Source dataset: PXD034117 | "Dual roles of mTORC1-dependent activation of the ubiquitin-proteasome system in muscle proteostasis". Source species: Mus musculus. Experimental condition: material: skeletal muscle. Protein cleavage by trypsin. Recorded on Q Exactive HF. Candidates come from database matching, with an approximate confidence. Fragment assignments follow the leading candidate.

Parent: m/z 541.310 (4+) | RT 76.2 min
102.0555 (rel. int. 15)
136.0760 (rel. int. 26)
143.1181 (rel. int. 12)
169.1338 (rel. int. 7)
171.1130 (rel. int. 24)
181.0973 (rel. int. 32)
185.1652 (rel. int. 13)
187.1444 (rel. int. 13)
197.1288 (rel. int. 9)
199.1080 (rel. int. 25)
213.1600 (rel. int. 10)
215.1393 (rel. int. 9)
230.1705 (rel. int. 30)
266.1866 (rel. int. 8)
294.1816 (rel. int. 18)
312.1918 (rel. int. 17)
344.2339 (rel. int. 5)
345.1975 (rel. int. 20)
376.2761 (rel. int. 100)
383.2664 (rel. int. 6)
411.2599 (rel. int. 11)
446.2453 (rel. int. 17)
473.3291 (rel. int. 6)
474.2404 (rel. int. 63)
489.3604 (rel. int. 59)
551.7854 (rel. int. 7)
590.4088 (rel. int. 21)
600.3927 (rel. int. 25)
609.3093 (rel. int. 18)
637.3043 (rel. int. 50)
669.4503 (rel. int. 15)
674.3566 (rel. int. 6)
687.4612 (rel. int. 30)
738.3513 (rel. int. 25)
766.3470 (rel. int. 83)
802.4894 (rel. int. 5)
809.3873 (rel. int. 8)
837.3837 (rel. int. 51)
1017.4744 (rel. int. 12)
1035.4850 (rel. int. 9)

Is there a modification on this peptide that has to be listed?
Yes, namely a TMT 6/10/11-plex tag on the N-terminus and a TMT 6/10/11-plex tag on K15.

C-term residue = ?
The residue is lysine (K).

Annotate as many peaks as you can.
376.2761 (y1); 489.3604 (y2); 590.4088 (y3); 687.4612 (y4); 344.2339 (y4²⁺); 802.4894 (y5); 345.1975 (b1); 474.2404 (b2); 637.3043 (b3); 766.3470 (b4); 837.3837 (b5); 1035.4850 (b7); 669.4503 (y4-H2O); 1017.4744 (b7-H2O); 446.2453 (a2); 609.3093 (a3); 738.3513 (a4); 809.3873 (a5); 171.1130 (int(PT-CO)); 181.0973 (int(PT-H2O)); 185.1652 (int(IV-CO)); 187.1444 (int(TI-CO)); 197.1288 (int(TI-H2O)); 199.1080 (int(PT)); 213.1600 (int(IV)); 215.1393 (int(TI)); 294.1816 (int(PTI-H2O)); 312.1918 (int(PTI)); 411.2599 (int(PTIV)); 102.0555 (imm. E); 136.0760 (imm. Y); 230.1705 (intact tag)

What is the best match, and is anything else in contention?
[+229.1629]-DEYEAPTIVLDPTIK[+229.1629], 99%

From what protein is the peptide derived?
Titin (Ttn, A2ASS6), residues 22160 to 22174.

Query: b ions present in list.
b1, b2, b3, b4, b5 and b7.